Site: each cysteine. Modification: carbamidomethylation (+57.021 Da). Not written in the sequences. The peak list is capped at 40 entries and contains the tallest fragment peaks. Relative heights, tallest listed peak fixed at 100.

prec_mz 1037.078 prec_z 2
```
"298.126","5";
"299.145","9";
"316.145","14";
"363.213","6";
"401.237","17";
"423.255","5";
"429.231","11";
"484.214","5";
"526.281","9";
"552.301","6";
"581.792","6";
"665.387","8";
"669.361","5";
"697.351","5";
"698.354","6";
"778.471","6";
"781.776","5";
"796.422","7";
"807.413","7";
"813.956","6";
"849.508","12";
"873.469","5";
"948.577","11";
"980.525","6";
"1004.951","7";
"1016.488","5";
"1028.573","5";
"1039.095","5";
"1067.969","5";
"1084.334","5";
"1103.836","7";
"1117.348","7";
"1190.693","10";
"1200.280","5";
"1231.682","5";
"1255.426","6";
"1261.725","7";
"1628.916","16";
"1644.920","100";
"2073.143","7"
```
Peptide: VSEIPANTAELVALIEYLK, 99%
Modifications: none
Formula: C95H157N21O30
Theoretical neutral mass: 2072.1405 Da
Share of listed intensity explained: 61%
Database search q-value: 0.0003
Source protein: Dynein axonemal heavy chain 3 (Dnah3, Q8BW94)
Stretches of unproven order: V1-E3, A6-T8, E10-L11, Y17-K19
Fragment annotation: 423.255 y3, 552.301 y4, 665.387 y5, 778.471 y6, 849.508 y7, 948.577 y8, 1190.693 y10, 1261.725 y11, 1644.920 y15, 316.145 b3, 429.231 b4, 526.281 b5, 813.956 y15-H2O++, 401.237 a4, 1028.573 p-NH3++, 2073.143 p

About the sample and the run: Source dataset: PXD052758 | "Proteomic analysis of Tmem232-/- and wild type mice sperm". Source organism: Mus musculus. Sample details: material: sperm from caudal epididymis; time: 8 weeks old; multiplexed genotypes: Tmem232 knockout and wild type. Protease used: trypsin. Analysis was carried out on timsTOF Pro. Fragment m/z values are singly charged equivalents where a charge could be assigned, and as recorded otherwise.